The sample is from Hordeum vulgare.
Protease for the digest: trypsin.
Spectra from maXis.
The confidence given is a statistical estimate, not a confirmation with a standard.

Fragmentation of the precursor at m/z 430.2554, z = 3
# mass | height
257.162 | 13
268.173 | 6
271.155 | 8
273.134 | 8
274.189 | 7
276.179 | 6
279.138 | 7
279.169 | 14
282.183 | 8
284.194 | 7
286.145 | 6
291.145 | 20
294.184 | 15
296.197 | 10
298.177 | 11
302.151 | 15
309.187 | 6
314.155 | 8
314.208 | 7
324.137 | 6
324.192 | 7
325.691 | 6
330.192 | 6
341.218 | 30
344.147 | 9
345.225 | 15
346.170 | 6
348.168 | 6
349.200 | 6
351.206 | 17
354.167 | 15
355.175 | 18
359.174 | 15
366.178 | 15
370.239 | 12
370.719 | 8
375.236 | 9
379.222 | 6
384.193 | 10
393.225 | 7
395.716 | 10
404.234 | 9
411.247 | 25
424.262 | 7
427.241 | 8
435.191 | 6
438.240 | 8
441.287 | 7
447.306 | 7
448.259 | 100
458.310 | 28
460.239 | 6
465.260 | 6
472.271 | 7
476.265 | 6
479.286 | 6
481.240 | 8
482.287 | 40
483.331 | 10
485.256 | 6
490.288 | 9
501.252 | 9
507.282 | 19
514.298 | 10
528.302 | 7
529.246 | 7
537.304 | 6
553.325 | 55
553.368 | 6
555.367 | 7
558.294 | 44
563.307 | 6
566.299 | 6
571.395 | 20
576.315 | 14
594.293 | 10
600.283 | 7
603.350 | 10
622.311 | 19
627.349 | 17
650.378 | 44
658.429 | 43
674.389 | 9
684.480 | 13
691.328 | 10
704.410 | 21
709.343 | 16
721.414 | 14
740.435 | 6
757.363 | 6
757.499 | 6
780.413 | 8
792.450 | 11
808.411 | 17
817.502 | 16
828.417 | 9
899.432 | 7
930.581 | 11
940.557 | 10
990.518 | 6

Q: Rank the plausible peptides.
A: MNLLLKQPGFK
Estimated probability: 99%

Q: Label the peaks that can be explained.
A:
y_2: 294.18
y_3: 351.21
y_4: 448.26
y_5: 576.32
y_6: 704.41
y_7: 817.50
y_8: 930.58
b_3: 359.17
b_10-NH3++: 563.31